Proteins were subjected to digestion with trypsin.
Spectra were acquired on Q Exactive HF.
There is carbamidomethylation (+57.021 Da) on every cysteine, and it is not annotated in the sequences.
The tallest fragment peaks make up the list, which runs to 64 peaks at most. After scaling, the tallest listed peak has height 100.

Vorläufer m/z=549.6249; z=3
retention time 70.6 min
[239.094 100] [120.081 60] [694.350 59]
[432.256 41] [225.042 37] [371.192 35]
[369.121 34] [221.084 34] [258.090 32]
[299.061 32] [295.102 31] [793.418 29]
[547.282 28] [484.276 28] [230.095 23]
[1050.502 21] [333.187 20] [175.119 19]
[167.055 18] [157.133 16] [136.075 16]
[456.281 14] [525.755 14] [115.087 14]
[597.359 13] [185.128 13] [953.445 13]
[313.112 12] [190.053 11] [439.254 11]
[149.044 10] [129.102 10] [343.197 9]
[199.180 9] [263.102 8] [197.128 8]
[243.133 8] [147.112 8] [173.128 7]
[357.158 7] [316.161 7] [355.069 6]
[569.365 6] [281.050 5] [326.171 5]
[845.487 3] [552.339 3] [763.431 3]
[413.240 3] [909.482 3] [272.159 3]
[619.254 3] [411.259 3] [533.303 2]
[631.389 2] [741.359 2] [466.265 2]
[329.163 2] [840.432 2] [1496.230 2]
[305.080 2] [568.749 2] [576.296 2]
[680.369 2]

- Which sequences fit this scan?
    IAGELIPCVFDVSAR, secure, 99%

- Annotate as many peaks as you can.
  immonium F 120.081; y6 694.350; y4 432.256; b4 371.192; internal PC 258.090; y7 793.418; y5 547.282; b5 484.276; internal PC-CO 230.095; y9 1050.502; y3 333.187; y1 175.119; a2 157.133; a5 456.281; y9(2+) 525.755; b6 597.359; b2 185.128; y8 953.445; a4 343.197; internal FD 263.102; internal EL 243.133; internal PCV 357.158; y3-NH3 316.161; a6 569.365; internal GELI 413.240; internal PCVFD 619.254; b5-H2O 466.265

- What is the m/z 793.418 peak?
  Peak at m/z 793.418, assigned y7: the last 7 residues (VFDVSAR), charge 1+.